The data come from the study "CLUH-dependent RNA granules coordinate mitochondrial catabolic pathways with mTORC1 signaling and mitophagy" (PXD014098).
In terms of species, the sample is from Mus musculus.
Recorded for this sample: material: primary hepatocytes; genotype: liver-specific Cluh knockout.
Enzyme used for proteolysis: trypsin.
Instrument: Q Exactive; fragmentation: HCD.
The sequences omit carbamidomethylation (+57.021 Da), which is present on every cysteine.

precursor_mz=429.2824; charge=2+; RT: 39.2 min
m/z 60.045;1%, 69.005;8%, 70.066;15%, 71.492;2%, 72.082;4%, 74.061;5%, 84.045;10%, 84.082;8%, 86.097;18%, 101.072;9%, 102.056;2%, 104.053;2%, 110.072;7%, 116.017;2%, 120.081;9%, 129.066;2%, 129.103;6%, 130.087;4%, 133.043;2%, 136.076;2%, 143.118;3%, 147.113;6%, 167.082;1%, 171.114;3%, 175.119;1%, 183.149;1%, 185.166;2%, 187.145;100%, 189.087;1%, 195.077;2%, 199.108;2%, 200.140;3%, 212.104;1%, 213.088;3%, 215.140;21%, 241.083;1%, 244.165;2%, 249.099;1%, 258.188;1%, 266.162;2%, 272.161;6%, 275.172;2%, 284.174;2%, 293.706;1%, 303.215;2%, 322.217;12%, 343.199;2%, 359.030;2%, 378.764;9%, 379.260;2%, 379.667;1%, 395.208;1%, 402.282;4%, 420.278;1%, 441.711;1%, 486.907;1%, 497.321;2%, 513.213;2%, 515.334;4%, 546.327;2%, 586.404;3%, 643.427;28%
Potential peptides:
  TLGAIVRK | 0.99
Mods: none | Formula: C38H72N12O10 | Calculated monoisotopic mass: 856.5494 Da | Error: +0.9 ppm | Share of listed intensity explained: 71% | Cleavages seen: 7 of 7 | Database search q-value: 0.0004 | Protein match: Peroxisomal multifunctional enzyme type 2 (Hsd17b4, P51660) | Residues: 252-259 | Neutral mass: 856.550 Da
Marked peaks: 147.113 y1; 303.215 y2; 402.282 y3; 258.188 y4++; 586.404 y5; 293.706 y5++; 643.427 y6; 322.217 y6++; 378.764 y7++; 215.140 b2; 272.161 b3; 343.199 b4; 129.103 y1-H2O; 130.087 y1-NH3; 74.061 a1; 187.145 a2; 244.165 a3; 420.278 precursor-H2O++; 101.072 int. GA-CO; 129.066 int. GA; 143.118 int. LG-CO; 171.114 int. LG; 72.082 V immonium; 84.082 K-NH3 immonium; 86.097 L/I immonium